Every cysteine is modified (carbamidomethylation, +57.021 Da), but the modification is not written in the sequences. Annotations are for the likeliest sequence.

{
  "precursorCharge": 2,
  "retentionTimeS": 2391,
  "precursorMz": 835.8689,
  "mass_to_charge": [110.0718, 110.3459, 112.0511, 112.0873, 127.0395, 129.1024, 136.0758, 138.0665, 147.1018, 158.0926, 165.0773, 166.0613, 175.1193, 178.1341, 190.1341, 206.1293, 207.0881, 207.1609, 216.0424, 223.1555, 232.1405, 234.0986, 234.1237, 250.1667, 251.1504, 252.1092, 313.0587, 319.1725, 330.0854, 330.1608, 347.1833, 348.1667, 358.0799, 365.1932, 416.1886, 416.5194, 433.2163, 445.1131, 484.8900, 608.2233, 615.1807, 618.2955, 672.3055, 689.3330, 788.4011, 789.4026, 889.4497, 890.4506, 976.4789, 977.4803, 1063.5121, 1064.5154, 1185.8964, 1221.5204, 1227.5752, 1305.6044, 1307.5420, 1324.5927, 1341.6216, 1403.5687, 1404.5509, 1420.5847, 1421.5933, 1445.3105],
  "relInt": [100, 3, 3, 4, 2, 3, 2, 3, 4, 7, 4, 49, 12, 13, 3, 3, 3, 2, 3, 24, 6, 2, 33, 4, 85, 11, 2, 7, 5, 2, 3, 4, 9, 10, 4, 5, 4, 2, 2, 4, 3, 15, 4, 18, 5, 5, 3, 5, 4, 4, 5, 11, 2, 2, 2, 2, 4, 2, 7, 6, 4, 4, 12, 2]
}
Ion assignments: Imm-H at 110.07, Imm-R-NH3 at 112.09, Imm-Y at 136.08, y1-NH3 at 158.09, y1 at 175.12, Imm-Y(ph) at 216.04, a2 at 223.16, y2 at 232.14, b2 at 251.15, int HN at 252.11, y3 at 319.17, int NY[Phospho]-CO at 330.09, b3-H2O at 347.18, b3-NH3 at 348.17, int NY[Phospho] at 358.08, b3 at 365.19, y4-NH3 at 416.19, y4 at 433.22, int NY[Phospho]S at 445.11, b4 at 608.22, y6 at 618.30, y7-NH3 at 672.31, y7 at 689.33, y8 at 788.40, y9 at 889.45, y10 at 976.48, y10 13C at 977.48, y11 at 1063.51, y13-NH3 at 1403.57, y13 at 1420.58, b13-H2O at 1421.59
Interpretation: LHNY[Phospho]SSTVAGQNSGR (confident)
Modifications: phosphorylation on Y4
Elemental formula: C65H104N23O27P
Monoisotopic mass: 1669.7210 Da
Mass error: +1.4 ppm
Intensity explained: 66%
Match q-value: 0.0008
From protein: Glutamate receptor ionotropic, NMDA 2B (Grin2b, Q01097)
Location: 1222-1236
Species: Mus musculus

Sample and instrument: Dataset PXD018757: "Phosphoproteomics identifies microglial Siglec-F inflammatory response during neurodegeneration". organism=Mus musculus. Sample details: method: TMT labelled, phosphopeptide enrichment, LC-MS/MS; extract: phosphotyrosine enrichment. Proteins were cut into peptides with trypsin. How were the ions fragmented? By HCD.